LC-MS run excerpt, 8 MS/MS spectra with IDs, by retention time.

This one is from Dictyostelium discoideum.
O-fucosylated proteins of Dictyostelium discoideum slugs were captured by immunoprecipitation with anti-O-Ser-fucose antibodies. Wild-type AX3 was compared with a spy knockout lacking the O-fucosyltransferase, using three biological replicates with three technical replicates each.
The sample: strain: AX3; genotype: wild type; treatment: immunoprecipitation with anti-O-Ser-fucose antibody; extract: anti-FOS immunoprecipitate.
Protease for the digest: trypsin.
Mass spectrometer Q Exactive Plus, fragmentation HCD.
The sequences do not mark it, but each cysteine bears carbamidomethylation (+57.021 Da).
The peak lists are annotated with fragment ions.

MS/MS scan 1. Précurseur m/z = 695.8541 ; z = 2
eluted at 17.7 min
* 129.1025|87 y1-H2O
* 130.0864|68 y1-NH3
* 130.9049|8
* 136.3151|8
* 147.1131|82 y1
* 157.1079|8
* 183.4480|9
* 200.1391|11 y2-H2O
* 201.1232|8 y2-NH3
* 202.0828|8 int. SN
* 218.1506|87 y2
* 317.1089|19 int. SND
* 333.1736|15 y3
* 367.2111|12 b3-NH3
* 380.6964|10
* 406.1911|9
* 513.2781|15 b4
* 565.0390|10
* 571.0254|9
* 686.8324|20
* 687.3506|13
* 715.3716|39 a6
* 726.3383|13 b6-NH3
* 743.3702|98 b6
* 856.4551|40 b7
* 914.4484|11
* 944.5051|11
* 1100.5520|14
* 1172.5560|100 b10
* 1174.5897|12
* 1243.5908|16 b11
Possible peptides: {"RLNETEISNDAK as its M+1 isotope": 0.99}
Chemical formula: C56H96N18O23 | Measured neutral mass: 1389.694 Da (M+1 peak)

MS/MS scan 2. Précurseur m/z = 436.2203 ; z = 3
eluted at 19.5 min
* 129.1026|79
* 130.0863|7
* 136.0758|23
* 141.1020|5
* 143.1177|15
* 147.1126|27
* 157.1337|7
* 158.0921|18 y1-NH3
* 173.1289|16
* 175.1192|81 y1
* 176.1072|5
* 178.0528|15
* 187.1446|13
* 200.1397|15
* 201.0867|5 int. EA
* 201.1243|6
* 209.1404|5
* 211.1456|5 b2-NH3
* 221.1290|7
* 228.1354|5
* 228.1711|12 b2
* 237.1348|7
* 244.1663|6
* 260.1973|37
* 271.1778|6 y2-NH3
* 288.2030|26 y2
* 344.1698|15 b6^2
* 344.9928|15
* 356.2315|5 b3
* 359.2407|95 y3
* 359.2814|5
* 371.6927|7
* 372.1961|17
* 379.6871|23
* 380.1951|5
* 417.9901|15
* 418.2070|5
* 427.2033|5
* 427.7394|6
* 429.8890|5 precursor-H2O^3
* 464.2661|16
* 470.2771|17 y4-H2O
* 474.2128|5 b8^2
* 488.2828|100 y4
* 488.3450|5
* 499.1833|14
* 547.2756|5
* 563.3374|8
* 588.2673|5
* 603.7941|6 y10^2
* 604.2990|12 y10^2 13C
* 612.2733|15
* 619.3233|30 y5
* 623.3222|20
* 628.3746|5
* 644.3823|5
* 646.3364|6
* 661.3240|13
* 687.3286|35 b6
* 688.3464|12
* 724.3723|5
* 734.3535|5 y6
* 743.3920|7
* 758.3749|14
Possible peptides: {"VKQESDMEALR as its M+1 isotope": 0.99}
Chemical formula: C53H92N16O20S | From protein: Myosin-2 heavy chain (mhcA, P08799) | Residues: 1146-1156 | Measured neutral mass: 1305.639 Da (M+1 peak)

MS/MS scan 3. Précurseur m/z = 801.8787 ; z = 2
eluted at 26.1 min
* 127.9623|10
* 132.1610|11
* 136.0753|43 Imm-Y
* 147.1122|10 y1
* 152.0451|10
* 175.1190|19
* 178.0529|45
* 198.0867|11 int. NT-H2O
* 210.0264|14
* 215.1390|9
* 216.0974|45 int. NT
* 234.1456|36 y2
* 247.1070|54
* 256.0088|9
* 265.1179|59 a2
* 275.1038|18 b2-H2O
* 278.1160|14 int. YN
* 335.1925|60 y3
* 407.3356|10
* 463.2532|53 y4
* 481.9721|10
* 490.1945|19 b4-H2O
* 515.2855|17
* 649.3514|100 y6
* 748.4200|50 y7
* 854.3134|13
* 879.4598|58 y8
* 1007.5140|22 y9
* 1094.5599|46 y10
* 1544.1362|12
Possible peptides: {"EYNTSQMVSVQTSK as its M+1 isotope": 0.99}
Chemical formula: C66H108N18O26S | From protein: F-actin-capping protein subunit alpha (acpB, P13022) | Residues: 50-63 | Measured neutral mass: 1601.743 Da (M+1 peak)

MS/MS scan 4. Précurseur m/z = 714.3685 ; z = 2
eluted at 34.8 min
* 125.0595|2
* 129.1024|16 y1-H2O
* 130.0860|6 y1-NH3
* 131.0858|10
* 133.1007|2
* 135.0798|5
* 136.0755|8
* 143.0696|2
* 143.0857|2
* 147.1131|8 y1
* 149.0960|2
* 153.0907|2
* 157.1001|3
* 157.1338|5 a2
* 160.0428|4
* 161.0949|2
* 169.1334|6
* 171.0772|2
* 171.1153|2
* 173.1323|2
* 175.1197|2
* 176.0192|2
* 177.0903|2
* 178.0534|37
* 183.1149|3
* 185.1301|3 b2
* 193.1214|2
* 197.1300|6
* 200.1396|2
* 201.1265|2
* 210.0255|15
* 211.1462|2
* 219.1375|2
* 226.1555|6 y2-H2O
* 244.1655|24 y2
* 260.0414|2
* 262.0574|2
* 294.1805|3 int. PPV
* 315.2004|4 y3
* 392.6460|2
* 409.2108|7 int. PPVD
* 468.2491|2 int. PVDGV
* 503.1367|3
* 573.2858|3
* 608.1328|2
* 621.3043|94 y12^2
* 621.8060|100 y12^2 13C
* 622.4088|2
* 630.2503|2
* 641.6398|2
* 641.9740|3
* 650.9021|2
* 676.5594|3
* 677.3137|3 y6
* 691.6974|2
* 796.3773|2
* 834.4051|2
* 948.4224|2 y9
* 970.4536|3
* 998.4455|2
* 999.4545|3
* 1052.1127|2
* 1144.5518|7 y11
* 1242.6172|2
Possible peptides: {"ALPPVDGVCAMAPK as its M+2 isotope": 0.99}
Chemical formula: C62H104N16O18S2 | From protein: Thioredoxin domain-containing protein (prdx5, Q54N76) | Residues: 22-35 | Measured neutral mass: 1426.722 Da (M+2 peak)

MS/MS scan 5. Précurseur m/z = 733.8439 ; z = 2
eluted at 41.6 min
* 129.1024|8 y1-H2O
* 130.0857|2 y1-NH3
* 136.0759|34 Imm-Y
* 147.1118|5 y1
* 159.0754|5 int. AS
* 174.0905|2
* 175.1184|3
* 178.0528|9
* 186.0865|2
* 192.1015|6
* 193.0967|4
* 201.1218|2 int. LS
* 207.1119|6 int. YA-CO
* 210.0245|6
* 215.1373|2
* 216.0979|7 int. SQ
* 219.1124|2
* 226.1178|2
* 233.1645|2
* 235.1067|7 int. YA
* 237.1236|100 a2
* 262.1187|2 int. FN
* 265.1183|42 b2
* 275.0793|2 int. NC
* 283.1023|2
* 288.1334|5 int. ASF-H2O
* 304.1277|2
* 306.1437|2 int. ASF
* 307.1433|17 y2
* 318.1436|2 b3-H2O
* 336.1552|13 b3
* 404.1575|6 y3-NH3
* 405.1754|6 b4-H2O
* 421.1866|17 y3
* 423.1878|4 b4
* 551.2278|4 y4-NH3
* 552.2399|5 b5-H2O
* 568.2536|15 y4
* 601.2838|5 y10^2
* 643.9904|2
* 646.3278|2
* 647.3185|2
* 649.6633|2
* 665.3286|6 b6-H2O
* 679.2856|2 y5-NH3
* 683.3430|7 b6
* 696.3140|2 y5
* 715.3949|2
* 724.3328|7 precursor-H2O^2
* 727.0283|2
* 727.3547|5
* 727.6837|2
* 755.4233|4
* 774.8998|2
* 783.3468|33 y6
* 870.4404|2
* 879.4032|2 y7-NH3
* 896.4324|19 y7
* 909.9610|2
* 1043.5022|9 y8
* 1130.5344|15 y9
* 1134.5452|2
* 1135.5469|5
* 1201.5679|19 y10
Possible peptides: {"TYASFLSQFNCK as its M+1 isotope": 0.99}
Chemical formula: C66H96N16O20S | From protein: SD-repeat containing protein B domain-containing protein (DDB_G0269618, Q55DL3) | Residues: 98-109 | Measured neutral mass: 1465.673 Da (M+1 peak)

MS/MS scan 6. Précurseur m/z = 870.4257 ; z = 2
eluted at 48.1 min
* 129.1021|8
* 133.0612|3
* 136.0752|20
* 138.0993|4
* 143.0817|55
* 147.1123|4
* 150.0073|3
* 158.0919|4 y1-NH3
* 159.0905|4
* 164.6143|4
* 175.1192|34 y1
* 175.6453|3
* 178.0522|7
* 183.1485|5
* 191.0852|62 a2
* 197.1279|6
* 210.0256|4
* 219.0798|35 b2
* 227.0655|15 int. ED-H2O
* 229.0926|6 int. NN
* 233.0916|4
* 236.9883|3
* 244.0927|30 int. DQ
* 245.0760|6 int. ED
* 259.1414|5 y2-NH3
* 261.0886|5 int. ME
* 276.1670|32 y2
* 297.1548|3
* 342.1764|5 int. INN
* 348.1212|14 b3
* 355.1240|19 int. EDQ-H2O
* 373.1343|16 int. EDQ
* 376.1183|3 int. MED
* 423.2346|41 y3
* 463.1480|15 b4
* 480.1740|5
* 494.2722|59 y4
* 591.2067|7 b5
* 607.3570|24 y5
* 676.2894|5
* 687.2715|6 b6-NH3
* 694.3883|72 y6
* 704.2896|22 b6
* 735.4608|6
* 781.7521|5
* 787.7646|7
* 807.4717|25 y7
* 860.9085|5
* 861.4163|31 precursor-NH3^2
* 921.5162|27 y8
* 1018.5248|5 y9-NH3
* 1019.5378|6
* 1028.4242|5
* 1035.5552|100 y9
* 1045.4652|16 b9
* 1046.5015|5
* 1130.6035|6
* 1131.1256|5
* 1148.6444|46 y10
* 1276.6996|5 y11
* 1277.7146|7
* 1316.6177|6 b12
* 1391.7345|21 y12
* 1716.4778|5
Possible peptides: {"SMEDQINNLSLAFTR as its M+1 isotope": 0.99}
Chemical formula: C73H119N21O26S | Measured neutral mass: 1738.837 Da (M+1 peak)

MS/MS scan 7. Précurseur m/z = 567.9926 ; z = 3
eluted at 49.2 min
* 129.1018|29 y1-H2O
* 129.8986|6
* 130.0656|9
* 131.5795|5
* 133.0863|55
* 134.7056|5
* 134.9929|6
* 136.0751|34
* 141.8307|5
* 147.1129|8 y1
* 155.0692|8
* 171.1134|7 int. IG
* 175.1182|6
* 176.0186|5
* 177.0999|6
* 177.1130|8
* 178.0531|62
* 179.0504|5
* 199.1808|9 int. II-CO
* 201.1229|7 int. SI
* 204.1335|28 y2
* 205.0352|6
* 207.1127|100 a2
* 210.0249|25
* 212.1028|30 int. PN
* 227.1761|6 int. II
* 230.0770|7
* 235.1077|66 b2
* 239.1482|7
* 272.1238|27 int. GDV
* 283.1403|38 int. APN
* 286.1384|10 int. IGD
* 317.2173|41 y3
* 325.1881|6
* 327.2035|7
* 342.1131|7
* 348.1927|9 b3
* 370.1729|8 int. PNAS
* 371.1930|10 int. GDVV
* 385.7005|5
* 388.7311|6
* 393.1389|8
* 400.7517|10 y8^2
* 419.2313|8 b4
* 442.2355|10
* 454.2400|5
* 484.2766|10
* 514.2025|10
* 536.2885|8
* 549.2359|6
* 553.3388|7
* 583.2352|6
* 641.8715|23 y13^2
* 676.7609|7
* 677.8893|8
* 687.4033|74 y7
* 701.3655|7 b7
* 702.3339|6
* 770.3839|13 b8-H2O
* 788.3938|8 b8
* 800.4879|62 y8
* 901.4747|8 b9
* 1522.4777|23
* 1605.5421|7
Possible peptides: {"SFIAPNASIIGDVVIGK as its M+1 isotope": 0.99}
Chemical formula: C78H129N19O23 | From protein: Uncharacterized protein DDB_G0288155 (DDB_G0288155, Q54JC2) | Residues: 58-74 | Measured neutral mass: 1700.956 Da (M+1 peak)

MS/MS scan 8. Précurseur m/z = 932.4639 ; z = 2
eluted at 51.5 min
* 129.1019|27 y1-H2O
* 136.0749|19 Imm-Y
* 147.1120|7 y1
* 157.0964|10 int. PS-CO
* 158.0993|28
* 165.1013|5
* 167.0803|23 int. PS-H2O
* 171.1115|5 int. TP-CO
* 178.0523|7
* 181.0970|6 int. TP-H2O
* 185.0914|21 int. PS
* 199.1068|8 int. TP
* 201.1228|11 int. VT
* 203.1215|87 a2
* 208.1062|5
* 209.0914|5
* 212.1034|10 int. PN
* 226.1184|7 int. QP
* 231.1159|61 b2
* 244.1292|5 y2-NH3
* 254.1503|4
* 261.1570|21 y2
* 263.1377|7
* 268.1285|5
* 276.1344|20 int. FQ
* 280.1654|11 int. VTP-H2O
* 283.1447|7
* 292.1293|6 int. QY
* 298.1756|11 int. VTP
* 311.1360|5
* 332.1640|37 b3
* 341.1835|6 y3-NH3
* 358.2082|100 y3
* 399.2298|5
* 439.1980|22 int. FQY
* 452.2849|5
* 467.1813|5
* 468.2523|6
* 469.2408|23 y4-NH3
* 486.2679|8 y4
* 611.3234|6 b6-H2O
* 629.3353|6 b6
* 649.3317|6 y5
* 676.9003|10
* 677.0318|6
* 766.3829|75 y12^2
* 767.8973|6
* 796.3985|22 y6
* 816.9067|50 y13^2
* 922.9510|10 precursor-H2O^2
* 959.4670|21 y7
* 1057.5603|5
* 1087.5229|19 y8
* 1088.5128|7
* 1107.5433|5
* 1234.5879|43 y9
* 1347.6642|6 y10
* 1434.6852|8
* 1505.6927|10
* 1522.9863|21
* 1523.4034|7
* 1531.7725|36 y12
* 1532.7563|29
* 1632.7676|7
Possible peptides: {"MVTPSLFQYFYQPNK as its M+1 isotope": 0.99}
Chemical formula: C89H127N19O23S | From protein: Protein psiI (psiI, Q54I92) | Residues: 85-99 | Measured neutral mass: 1862.913 Da (M+1 peak)